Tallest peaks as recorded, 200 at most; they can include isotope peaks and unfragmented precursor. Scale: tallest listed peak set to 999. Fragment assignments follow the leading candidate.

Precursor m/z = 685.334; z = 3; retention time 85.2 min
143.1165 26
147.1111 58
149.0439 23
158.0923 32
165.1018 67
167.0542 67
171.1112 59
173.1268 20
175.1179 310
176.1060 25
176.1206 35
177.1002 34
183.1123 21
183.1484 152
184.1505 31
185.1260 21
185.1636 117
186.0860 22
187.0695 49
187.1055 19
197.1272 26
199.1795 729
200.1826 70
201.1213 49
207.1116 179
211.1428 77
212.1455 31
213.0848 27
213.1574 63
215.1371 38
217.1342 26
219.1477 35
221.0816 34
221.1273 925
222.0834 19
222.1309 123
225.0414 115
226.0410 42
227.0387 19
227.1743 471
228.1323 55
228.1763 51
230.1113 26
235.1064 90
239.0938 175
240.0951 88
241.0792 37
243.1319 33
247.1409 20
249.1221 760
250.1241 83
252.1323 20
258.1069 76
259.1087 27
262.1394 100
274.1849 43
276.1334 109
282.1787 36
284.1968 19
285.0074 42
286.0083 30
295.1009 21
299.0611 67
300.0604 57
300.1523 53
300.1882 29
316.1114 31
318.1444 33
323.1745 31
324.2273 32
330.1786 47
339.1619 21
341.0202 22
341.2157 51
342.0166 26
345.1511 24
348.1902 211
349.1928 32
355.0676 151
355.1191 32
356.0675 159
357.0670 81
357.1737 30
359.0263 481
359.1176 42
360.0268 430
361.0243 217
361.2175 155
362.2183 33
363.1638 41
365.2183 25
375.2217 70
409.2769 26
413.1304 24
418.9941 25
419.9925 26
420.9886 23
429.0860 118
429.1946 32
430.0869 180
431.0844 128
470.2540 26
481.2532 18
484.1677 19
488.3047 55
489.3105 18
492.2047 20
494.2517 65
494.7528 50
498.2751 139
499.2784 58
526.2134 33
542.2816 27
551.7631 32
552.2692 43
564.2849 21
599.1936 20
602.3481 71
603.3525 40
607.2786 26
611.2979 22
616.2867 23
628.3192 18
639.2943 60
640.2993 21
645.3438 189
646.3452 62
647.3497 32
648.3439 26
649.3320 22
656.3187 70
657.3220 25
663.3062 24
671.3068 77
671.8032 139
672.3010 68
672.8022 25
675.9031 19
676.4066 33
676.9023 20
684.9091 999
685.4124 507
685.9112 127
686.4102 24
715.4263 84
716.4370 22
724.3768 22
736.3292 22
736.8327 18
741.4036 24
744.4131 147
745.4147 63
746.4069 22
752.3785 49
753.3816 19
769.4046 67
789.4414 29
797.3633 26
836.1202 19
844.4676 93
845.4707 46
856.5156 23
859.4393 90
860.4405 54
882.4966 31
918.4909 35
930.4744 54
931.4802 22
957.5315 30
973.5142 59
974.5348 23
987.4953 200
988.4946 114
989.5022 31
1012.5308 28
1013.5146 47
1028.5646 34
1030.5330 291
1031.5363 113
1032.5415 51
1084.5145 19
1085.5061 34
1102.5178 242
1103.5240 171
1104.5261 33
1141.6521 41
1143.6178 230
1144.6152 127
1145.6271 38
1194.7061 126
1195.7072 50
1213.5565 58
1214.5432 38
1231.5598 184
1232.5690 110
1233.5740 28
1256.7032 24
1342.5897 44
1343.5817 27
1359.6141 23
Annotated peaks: 158.0923 is y1-NH3; 175.1179 is y1; 176.1206 is y1 13C; 221.1273 is a2; 222.1309 is a2 13C; 249.1221 is b2; 250.1241 is b2 13C; 274.1849 is y2; 282.1787 is internal VLS-H2O; 300.1882 is internal VLS; 323.1745 is y5^2; 330.1786 is b3-H2O; 345.1511 is internal SFQ-H2O; 348.1902 is b3; 349.1928 is b3 13C; 359.1176 is internal N[Deamidated]GAD; 361.2175 is y3; 362.2183 is y3 13C; 363.1638 is internal SFQ; 481.2532 is y4-NH3; 492.2047 is internal SFQE; 494.2517 is y9^2; 494.7528 is y9^2 13C; 498.2751 is y4; 499.2784 is y4 13C; 551.7631 is y10^2; 552.2692 is y10^2 13C; 607.2786 is y11-H2O^2; 616.2867 is y11^2; 628.3192 is y5-NH3; 645.3438 is y5; 646.3452 is y5 13C; 647.3497 is y5 13C2; 671.3068 is y12-H2O^2; 671.8032 is y12-NH3^2; 672.3010 is y12-NH3^2 13C; 672.8022 is y12-NH3^2 13C2; 744.4131 is y6; 745.4147 is y6 13C; 797.3633 is y14^2; 859.4393 is y7; 860.4405 is y7 13C; 930.4744 is y8; 931.4802 is y8 13C; 987.4953 is y9; 988.4946 is y9 13C; 989.5022 is y9 13C2; 1084.5145 is y10-H2O; 1102.5178 is y10; 1103.5240 is y10 13C; 1104.5261 is y10 13C2; 1213.5565 is y11-H2O; 1214.5432 is y11-NH3; 1231.5598 is y11; 1232.5690 is y11 13C; 1233.5740 is y11 13C2; 1342.5897 is y12-NH3; 1343.5817 is y12-NH3 13C; 1359.6141 is y12
Proposed peptides:
1) TFVLSFQEN[Deamidated]GADVFHSVR (confidence 99%)
Modified residues: deamidation on N9 | Theoretical neutral mass: 2052.9905 Da | Explained intensity: 35% | Bond coverage: 15 of 17 | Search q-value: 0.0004 | From protein: Magnesium transport protein CorA (corA, A0A0K2GKM9) | Residues the ladder does not order: T1-F2, S5-F6

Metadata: Organism: Nitrospira moscoviensis. Sample conditions: run type: fraction series; strain: M-1; genome: NZ_CP011801.1; material: cells; medium: NOB mineral salts medium with nitrite; setting: membrane bioreactor, steady state; extract: soluble protein fraction, high pH reversed-phase fractionated; fraction: high pH fraction 8. The proteins underwent trypsin digestion. Acquired on Q Exactive.